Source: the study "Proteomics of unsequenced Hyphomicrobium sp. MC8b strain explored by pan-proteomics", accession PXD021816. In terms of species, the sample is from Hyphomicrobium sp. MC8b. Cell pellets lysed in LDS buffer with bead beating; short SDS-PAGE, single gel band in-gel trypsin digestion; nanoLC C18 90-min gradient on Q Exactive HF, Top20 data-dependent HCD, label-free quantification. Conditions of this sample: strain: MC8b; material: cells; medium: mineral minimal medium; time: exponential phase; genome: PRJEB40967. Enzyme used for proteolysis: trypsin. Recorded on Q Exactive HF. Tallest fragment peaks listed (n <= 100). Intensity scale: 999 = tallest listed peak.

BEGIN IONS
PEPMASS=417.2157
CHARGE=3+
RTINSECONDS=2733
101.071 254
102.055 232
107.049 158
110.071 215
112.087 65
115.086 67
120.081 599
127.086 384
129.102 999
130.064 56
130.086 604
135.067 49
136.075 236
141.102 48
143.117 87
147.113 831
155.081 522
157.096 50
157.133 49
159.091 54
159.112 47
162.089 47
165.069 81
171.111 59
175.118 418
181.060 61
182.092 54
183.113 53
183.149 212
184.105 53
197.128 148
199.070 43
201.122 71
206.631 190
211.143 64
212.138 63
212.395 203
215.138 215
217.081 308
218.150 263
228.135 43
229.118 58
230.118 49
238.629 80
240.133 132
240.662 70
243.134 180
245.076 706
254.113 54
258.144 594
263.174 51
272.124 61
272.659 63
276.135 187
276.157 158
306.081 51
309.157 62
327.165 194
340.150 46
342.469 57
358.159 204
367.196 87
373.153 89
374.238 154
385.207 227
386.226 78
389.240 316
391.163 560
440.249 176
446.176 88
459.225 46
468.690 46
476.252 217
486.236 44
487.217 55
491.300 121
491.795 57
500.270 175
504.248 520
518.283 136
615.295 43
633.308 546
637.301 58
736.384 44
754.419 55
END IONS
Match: M(+15.99)KDIIDELEK [confident, 99%]
Formula: C53H92N12O20S
Calculated mass: 1248.6272 Da
Error: -1.5 ppm
Explained intensity: 46%
Backbone bonds with an ion: 8 of 9
Source protein: Propionyl-CoA carboxylase beta chain (SAMN04488557_1583, A0A1I7NCN1)
Precursor neutral mass: 1248.625 Da
Residues whose order the peaks leave open: M1-K2
Assigned peaks: [(102.055, "E immonium"), (129.102, "y1-H2O"), (130.086, "y1-NH3"), (147.113, "y1"), (212.138, "b2-CH4SO"), (258.144, "y2-H2O"), (276.135, "b2"), (276.157, "y2"), (327.165, "b3-CH4SO"), (340.150, "internal-IDE-H2O"), (358.159, "internal-IDE"), (373.153, "b3-H2O"), (389.240, "y3"), (391.163, "b3"), (440.249, "b4-CH4SO"), (476.252, "a4"), (486.236, "b4-H2O"), (487.217, "b4-NH3"), (500.270, "y4-H2O"), (504.248, "b4"), (518.283, "y4"), (615.295, "y5-H2O"), (633.308, "y5")]